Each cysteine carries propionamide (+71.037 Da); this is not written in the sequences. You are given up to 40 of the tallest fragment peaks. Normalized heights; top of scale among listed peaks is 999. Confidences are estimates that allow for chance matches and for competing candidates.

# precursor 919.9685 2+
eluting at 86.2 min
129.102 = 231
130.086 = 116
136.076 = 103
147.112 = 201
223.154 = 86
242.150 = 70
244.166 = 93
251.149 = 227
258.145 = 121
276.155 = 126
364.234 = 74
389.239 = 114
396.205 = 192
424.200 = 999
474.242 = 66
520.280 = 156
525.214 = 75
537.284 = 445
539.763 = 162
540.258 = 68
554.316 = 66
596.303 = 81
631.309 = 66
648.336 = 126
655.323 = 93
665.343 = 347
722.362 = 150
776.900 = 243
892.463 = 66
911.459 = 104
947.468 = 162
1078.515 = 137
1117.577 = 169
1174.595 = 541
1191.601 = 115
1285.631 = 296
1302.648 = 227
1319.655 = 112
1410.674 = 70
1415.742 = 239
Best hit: (ac)-MLHLQGPQMLQMLEK
Confidence: firm
Elemental formula: C80H135N21O22S3; Calculated mass: 1837.9253 Da; Precursor mass error: -1.5 ppm; Share of listed intensity explained: 92%; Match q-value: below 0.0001; Order not fixed by the main ion series: M1-L2, P7-Q8
Assignments: {"129.102": "y1-H2O", "130.086": "y1-NH3", "147.112": "y1", "223.154": "int(LH-CO)", "242.150": "int(LQ)", "251.149": "int(LH)", "258.145": "y2-H2O", "276.155": "y2", "364.234": "int(LHL)", "389.239": "y3", "396.205": "a3", "424.200": "b3", "474.242": "b8(2+)", "520.280": "y4", "537.284": "b4", "539.763": "b9(2+)", "596.303": "b10(2+)", "631.309": "y5-NH3", "648.336": "y5", "665.343": "b5", "722.362": "b6", "776.900": "y13(2+)", "892.463": "y7", "911.459": "precursor-NH3(2+)", "947.468": "b8", "1078.515": "b9", "1117.577": "y9", "1174.595": "y10", "1191.601": "b10", "1285.631": "y11-NH3", "1302.648": "y11", "1319.655": "b11", "1415.742": "y12"}

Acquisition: The sample was obtained from Bos taurus. Recorded for this sample: strain: German Holstein; material: kidney cortex and medulla; medium: total mixed ration, 15% crude protein. The digesting enzyme was trypsin. Instrument for these spectra: Q Exactive HF.